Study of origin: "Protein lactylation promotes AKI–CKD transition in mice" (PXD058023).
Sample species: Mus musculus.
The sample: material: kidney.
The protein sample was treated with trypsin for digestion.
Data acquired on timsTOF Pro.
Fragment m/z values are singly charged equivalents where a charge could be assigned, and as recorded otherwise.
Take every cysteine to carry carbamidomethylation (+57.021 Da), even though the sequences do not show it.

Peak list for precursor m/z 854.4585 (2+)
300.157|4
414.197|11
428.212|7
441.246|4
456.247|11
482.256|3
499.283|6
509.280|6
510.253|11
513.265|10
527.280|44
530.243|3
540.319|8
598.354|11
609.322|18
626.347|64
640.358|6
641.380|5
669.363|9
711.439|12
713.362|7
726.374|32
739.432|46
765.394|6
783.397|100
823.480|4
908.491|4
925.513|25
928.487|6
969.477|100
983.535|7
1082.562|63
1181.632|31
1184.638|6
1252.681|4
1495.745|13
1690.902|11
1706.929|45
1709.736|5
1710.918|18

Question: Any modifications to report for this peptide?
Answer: Affirmative: hydroxyisobutyrylation on K13.

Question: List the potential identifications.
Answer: IVNEAVIWGGEVK(hib)AH
P(correct): 90%

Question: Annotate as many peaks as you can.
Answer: y7 783.40; y8 969.48; b6 626.35; y9 1082.56; b7 739.43; b5 527.28; y6 726.37; y10 1181.63; b8 925.51; b6-NH3 609.32; y13 1495.75; a7 711.44; b4 456.25; a6 598.35; internal-VNEA 414.20; b5-NH3 510.25; y5 669.36; y4 540.32; a5 499.28; y7-H2O 765.39; b5-H2O 509.28; y3 441.25; b8-NH3 908.49; y11 1252.68; internal-EAV 300.16

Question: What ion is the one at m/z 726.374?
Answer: The ion at m/z 726.374 is y6, corresponding to the last 6 residues (GEVKAH), charge 1+.

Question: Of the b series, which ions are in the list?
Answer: b4, b5, b6, b7 and b8.

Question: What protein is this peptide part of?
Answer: Peroxisomal succinyl-coenzyme A thioesterase (Acot4, Q8BWN8), residues 377 to 391.